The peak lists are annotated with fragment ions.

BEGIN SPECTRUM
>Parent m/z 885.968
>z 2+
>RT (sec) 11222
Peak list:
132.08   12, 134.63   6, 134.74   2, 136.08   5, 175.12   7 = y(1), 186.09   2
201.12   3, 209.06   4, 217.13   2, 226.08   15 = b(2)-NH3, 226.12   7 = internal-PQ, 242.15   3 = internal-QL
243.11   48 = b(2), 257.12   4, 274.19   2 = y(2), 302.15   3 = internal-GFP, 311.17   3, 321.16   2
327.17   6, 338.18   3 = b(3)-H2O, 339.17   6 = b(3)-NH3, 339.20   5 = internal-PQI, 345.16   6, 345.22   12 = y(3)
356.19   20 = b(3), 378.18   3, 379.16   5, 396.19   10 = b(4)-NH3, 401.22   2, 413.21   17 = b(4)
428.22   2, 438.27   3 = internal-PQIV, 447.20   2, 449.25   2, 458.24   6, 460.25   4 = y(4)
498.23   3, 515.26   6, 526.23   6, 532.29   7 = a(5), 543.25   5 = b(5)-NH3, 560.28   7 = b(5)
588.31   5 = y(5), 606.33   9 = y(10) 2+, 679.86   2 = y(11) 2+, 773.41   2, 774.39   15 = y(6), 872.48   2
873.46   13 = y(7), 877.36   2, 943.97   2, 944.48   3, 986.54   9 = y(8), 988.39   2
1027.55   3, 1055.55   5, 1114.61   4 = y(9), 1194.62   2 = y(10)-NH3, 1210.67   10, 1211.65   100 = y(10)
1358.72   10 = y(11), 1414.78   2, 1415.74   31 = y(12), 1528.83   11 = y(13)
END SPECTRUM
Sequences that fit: {"NQLGFPQIVWQN(+0.98)AVR": "firm, 98%"}
PTMs: deamidation on N12; Chemical formula: C81H123N23O22; Calculated mass: 1769.9213 Da; Matched intensity: 76%; Bonds covered: 13 of 14; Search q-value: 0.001; Precursor neutral mass: 1769.921 Da; Order not shown by the fragments: N1-Q2

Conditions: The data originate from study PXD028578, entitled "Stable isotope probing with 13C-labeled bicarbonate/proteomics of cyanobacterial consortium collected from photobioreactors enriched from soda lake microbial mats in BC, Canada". The sample was prepared from Phormidium sp. OSCR. Conditions of this sample: material: cell pellet; treatment: 13C-bicarbonate (2% 13C); setting: stirred photobioreactor, 16:8 h light:dark. The sample was digested using trypsin. Precursors were fragmented using HCD; instrument: Q Exactive.